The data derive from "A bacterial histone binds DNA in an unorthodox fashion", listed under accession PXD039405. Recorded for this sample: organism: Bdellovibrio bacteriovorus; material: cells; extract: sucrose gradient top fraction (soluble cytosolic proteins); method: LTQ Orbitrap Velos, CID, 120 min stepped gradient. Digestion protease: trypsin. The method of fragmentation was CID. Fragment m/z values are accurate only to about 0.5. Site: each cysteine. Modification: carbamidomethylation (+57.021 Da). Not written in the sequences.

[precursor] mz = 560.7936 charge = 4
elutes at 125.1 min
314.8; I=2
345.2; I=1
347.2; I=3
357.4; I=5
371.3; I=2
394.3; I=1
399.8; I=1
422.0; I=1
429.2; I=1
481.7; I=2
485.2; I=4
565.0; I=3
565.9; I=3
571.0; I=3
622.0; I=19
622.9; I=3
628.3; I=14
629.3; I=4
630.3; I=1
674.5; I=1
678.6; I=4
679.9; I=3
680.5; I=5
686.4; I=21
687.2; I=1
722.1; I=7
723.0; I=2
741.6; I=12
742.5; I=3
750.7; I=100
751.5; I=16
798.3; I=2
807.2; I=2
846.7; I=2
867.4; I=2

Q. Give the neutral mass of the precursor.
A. 2239.145 Da [(m/z − 1.00728) × 4].

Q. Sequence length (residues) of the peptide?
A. 19 amino acid residues.

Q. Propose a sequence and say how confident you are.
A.
1. AICADPIGSILYDLYYHKK (firm)

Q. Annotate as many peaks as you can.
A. 622.0 (y9²⁺), 628.3 (b6), 629.3 (b6+i), 678.6 (y10²⁺), 686.4 (b13-H2O²⁺ or y17³⁺), 722.1 (y11²⁺), 741.6 (y12-H2O²⁺ or b7), 750.7 (y12²⁺), 807.2 (y13²⁺), 867.4 (b9-H2O)